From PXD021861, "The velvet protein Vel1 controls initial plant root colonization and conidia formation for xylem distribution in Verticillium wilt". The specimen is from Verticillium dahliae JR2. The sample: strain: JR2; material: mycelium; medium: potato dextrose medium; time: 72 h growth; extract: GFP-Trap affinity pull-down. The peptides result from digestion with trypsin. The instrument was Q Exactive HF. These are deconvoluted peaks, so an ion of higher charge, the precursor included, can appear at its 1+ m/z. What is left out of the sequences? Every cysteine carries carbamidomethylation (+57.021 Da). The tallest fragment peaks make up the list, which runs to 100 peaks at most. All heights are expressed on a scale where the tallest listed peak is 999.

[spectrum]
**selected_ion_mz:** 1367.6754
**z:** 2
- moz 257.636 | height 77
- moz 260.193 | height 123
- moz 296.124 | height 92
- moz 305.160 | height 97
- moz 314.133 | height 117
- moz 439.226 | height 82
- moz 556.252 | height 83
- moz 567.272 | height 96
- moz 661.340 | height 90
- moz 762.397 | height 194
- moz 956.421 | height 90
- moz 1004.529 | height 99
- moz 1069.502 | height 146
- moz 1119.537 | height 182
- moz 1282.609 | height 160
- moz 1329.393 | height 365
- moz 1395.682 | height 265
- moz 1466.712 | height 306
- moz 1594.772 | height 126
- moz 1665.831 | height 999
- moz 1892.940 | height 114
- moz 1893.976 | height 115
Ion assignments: {"260.19": "y2", "661.34": "y6", "762.40": "y7", "1004.53": "y9", "1119.54": "y10", "1282.61": "y11", "1395.68": "y12", "1466.71": "y13", "1594.77": "y14", "1665.83": "y15", "1892.94": "y17", "956.42": "b9", "1069.50": "b10", "567.27": "b6-H2O", "314.13": "internal PSE", "556.25": "internal PSELE"}
Best hit: ASPSELEQNIAQALYDLETNTADLK (very strong, 99%)
PTMs: none
Formula: C117H188N30O45
Calculated monoisotopic mass: 2733.3345 Da
Explained intensity: 79%
Backbone bonds with an ion: 12 of 24
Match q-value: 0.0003
Source protein: 40S ribosomal protein S7 (BJF96_g3315, A0A2J8D313)
Residues: 15-39
Taxon: Verticillium dahliae
Precursor neutral mass: 2733.336 Da
Order not shown by the fragments: A1-Q8, L17-E18, N20-D23, L24-K25